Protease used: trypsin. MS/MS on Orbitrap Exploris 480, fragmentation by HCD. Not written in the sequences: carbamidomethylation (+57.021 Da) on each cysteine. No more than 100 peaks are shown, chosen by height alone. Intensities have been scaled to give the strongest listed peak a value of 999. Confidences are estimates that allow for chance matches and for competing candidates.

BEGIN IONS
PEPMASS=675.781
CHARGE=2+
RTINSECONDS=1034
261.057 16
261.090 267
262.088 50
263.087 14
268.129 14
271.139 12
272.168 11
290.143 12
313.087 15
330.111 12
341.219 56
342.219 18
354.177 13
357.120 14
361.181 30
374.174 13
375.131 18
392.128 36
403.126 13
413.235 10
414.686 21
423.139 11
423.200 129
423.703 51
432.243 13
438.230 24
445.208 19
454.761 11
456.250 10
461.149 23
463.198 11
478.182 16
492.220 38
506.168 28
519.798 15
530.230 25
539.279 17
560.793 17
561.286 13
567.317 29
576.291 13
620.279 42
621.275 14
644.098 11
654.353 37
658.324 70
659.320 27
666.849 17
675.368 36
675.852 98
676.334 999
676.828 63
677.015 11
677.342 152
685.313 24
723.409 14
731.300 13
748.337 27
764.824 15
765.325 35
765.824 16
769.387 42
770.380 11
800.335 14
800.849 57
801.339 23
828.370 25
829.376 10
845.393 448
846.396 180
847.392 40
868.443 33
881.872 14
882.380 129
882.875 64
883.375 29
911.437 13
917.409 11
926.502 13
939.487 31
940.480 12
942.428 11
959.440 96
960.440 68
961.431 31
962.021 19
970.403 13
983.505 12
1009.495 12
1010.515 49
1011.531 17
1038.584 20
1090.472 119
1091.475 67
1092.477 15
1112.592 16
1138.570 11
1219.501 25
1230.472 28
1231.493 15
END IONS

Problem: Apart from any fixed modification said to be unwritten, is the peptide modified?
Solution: No.

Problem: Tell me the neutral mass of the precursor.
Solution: Neutral mass: 1349.547 Da; formula: (m/z − 1.00728) × 2.

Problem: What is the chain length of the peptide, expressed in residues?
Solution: Residues: 11.

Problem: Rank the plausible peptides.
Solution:
- MEMNPQQMADR [0.99]

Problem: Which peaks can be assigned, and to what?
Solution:
261.090  b2
290.143  y2
354.177  int. PQQ
357.120  int. EMN-H2O
361.181  y3
375.131  int. EMN
392.128  b3
414.686  y7-NH3++
423.200  y7++
423.703  y7++ M+1
492.220  y4
506.168  b4
620.279  y5
731.300  y6-NH3
748.337  y6
828.370  y7-NH3
829.376  y7-NH3 M+1
845.393  y7
846.396  y7 M+1
847.392  y7 M+2
942.428  y8-NH3
959.440  y8
960.440  y8 M+1
1090.472  y9
1091.475  y9 M+1
1092.477  y9 M+2
1219.501  y10

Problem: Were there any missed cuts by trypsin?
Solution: None present.

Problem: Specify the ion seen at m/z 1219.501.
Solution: m/z 1219.501: y10, the last 10 residues (EMNPQQMADR), charge 1+.

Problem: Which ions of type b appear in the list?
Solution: b2, b3 and b4.

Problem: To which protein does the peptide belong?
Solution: DUF883 domain-containing protein (MXAN_2718, Q1D8T8), residues 21 to 31.